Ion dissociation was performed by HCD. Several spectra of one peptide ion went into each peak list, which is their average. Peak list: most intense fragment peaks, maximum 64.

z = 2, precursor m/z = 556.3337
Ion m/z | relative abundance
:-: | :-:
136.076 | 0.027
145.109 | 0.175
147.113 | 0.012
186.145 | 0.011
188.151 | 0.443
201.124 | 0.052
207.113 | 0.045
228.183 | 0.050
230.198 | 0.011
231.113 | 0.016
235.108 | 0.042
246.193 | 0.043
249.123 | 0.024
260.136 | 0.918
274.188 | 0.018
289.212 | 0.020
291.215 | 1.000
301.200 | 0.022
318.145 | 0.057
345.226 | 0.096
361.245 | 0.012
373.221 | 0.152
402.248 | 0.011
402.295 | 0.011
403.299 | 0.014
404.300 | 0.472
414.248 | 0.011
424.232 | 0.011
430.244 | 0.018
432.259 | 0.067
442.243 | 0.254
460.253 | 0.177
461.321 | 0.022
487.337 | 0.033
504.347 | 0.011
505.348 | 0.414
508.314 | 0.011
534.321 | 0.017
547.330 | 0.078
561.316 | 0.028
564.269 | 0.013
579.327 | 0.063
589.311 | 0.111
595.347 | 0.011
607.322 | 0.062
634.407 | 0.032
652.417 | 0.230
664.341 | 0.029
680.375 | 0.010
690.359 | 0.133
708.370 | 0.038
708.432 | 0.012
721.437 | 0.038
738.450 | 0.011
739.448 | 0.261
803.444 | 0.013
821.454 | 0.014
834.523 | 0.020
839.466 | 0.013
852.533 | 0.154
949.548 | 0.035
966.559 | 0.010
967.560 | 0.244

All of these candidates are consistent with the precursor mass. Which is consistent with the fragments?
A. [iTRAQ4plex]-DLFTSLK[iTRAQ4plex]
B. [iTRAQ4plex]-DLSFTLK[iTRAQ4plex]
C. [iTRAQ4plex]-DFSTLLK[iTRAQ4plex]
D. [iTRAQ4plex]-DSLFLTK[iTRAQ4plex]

B, namely [iTRAQ4plex]-DLSFTLK[iTRAQ4plex]. For the b and y ions, the match counts are 8 for A, 12 for B, 6 for C and 8 for D.

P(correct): 0.99
Peak identities:
ion	m/z
y1	291.215
b1	260.136
y2	404.300
y3	505.348
y5	739.448
b3-H2O	442.243
y4	652.417
b3	460.253
intact tag	145.109
y6	852.533
b2	373.221
b5-H2O	690.359
b4-H2O	589.311
a2	345.226
prec-H2O 2+	547.330
a3	432.259
a4	579.327
b4	607.322
int(LS)	201.124
int(SF-CO)	207.113
int(SF)	235.108
b5	708.370
y5-H2O	721.437
y3-H2O	487.337
y4-H2O	634.407
int(FT)	249.123
y6-H2O	834.523
y1-NH3	274.188
int(FT-H2O)	231.113
b6	821.454
b6-H2O	803.444
a5	680.375